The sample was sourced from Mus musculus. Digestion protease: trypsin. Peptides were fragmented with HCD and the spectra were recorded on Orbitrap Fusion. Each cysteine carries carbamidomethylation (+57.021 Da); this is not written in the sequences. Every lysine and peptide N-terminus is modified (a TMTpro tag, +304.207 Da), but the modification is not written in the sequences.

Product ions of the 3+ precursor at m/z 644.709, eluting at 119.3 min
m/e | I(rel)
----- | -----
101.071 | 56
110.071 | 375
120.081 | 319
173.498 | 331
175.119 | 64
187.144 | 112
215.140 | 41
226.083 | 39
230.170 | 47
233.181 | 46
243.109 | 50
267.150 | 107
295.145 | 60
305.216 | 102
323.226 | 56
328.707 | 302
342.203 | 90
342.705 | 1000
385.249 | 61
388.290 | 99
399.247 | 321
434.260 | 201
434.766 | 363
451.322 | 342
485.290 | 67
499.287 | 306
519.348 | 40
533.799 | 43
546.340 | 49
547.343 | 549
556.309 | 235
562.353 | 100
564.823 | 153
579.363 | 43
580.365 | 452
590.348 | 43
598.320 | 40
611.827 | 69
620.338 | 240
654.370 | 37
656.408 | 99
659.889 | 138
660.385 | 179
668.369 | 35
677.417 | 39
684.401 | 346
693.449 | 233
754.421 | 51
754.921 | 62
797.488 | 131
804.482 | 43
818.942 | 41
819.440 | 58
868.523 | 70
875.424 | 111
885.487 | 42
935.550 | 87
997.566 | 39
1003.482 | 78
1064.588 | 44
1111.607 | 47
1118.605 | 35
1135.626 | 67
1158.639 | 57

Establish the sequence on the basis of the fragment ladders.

The precursor sits at m/z 644.709 with charge 3+, so the neutral mass is 1931.105 Da.

For the y series, read from the C-terminus and start from water plus a proton (19.018):
y1 451.322: +432.304 = K(+304.21)
y2 580.365: +129.043 = E
y3 693.449: +113.084 = L/I
y5 935.550: +242.101 = a gap that may be N + Q (this step gives no order)
y6 1064.588: +129.038 = E
y7 1135.626: +71.038 = A
Delta mass, final y ion to intact peptide (MH+): 796.49 = a gap, left open

The b ladder begins at 1.007 (a proton) and is read from the N-terminus:
b1 434.260: +433.253 = E with the terminal +304.21
b2 547.343: +113.083 = L/I
b3 684.401: +137.058 = H
b4 797.488: +113.087 = L/I
b5 868.523: +71.035 = A
b6 997.566: +129.043 = E
b7 1111.607: +114.041 = N

The complement of y 693.449 lies 128.06 from b 1111.607: Q

The matching peptide is ELHLAENQIEK; 1931.097 Da is its calculated mass. Caveat: nothing in these steps tells L from I.

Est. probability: 99%
Fragment annotation:
* 101.07 = immonium Q
* 110.07 = immonium H
* 243.11 = int NQ
* 305.22 = tag ion
* 342.71 = b3^2
* 399.25 = b4^2
* 434.26 = b1
* 434.77 = b5^2
* 451.32 = y1
* 499.29 = b6^2
* 519.35 = a2
* 547.34 = b2
* 556.31 = b7^2
* 562.35 = y2-18
* 580.37 = y2
* 611.83 = b8-17^2
* 620.34 = b8^2
* 656.41 = a3
* 668.37 = b9-17^2
* 684.40 = b3
* 693.45 = y3
* 797.49 = b4
* 804.48 = y4-17
* 868.52 = b5
* 935.55 = y5
* 997.57 = b6
* 1064.59 = y6
* 1111.61 = b7
* 1118.61 = y7-17
* 1135.63 = y7